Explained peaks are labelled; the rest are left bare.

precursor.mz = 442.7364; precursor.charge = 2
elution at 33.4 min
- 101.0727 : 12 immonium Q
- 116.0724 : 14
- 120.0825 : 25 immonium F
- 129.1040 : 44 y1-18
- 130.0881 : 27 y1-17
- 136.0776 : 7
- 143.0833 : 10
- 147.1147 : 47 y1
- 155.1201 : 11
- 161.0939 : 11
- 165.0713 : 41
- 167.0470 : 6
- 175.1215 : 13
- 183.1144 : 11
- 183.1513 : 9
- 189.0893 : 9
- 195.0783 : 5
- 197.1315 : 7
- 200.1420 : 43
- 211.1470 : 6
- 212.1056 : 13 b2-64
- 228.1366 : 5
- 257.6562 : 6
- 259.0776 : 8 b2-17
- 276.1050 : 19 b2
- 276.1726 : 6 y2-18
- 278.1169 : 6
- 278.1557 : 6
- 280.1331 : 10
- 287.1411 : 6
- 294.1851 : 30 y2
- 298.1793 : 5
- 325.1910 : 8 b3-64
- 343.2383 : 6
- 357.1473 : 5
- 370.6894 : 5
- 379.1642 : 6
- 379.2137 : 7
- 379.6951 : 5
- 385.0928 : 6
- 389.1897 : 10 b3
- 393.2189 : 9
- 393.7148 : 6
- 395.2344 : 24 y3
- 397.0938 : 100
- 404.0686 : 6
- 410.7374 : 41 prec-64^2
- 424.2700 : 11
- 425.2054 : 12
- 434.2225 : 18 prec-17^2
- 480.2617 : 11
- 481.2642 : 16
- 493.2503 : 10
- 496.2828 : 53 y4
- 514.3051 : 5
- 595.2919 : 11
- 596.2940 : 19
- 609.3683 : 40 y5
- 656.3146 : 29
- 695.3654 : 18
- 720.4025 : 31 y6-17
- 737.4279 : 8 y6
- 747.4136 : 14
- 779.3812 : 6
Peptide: M(ox)QITTFK
ID confidence: 99%
Competing matches: nothing close
Chemical formula: C39H65N9O12S
Theoretical neutral mass: 883.4473 Da
Precursor error: +12.3 ppm
Intensity explained: 45%
Backbone bonds with an ion: 6 of 6
Source protein: Uncharacterized protein (KII88_00330, A0AB35FWB1)
Location: 1-7
Protein's organism: Leuconostoc gelidum
Neutral mass: 883.458 Da
Order taken from the database: none

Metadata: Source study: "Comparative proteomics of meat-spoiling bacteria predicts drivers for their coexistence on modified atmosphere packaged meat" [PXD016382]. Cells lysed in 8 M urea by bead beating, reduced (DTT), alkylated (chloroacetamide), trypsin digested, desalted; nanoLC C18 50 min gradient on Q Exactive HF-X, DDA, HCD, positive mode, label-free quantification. Conditions of this sample: material: bacterial cells; medium: meat simulation medium; time: exponential growth phase. Protease for the digest: trypsin. Acquired on Q Exactive HF-X with HCD.